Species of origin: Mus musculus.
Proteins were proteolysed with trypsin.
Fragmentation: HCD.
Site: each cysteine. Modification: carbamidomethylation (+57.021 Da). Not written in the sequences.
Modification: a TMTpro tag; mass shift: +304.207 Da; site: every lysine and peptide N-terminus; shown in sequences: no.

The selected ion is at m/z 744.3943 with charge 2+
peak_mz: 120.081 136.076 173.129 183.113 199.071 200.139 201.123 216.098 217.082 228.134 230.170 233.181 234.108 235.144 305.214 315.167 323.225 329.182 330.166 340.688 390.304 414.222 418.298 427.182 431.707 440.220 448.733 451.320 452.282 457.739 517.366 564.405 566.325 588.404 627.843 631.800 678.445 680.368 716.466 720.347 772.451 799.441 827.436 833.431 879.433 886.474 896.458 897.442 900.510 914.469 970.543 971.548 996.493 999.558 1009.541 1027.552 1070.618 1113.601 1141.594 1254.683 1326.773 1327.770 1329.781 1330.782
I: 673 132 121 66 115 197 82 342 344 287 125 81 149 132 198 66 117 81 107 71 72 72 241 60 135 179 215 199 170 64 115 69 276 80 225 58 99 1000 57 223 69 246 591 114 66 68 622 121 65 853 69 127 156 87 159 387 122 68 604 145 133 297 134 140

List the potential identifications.
FNNFSLNLNT
Confidence in the match: 0.99
Close rivals: n/a

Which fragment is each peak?
234.108 [y2] | 452.282 [b1] | 566.325 [b2] | 680.368 [b3] | 827.436 [b4] | 914.469 [b5] | 1027.552 [b6] | 1141.594 [b7] | 1254.683 [b8] | 216.098 [y2-H2O] | 217.082 [y2-NH3] | 329.182 [y3-H2O] | 330.166 [y3-NH3] | 896.458 [b5-H2O] | 897.442 [b5-NH3] | 1009.541 [b6-H2O] | 799.441 [a4] | 886.474 [a5] | 999.558 [a6] | 1113.601 [a7] | 173.129 [int. SL-CO] | 183.113 [int. SL-H2O] | 200.139 [int. LN-CO] | 201.123 [int. SL] | 228.134 [int. LN] | 315.167 [int. SLN] | 120.081 [imm. F] | 305.214 [whole tag]

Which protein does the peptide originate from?
Glucose-6-phosphate isomerase (Gpi, P06745), residues 37 to 46; it is shared, with other genes numbering 1.